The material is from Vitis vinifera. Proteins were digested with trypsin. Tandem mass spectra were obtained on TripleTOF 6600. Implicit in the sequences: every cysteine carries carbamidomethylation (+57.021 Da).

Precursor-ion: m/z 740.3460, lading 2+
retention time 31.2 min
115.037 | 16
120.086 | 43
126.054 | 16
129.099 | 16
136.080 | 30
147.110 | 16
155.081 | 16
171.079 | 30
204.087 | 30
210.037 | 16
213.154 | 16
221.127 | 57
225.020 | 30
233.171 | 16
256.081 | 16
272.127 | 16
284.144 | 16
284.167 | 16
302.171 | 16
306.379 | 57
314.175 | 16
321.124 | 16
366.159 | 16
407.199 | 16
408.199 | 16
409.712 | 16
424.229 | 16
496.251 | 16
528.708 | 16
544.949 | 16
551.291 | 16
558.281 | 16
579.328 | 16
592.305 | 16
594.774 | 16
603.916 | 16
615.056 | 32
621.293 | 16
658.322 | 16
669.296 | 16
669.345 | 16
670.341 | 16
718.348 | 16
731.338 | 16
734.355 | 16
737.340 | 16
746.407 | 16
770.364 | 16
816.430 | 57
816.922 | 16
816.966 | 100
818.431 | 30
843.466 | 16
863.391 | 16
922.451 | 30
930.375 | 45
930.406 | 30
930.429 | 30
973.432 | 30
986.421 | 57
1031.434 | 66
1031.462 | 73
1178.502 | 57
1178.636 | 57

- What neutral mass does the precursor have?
  From (m/z − 1.00728) × 2 we get 1478.677 Da.

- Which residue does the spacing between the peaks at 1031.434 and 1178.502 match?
  Gap of 147.068 observed, consistent with residue mass 147.068 for phenylalanine (F).

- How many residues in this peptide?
  A total of 13 residues.

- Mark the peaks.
  y1-H2O at 129.099 | y1 at 147.110 | b2-H2O at 171.079 | b3-H2O at 284.167 | b3 at 302.171 | y3-NH3 at 407.199 | y3 at 424.229 | y6 at 669.296 | prec-H2O²⁺ at 731.338 | y7 at 770.364 | y8 at 930.406 | y9 at 1031.434 | y10 at 1178.502

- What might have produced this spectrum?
  TSLFTCTSGTNYK [0.99]

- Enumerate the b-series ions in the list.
  b3.

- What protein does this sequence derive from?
  Putative thaumatin-like protein (Tl1, Q9M4G6), residues 205 to 217 (shared; other genes: 1).

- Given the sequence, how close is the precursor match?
  The deviation from the calculated m/z of 740.3428 is +4.3 ppm.

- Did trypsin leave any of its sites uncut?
  No missed sites.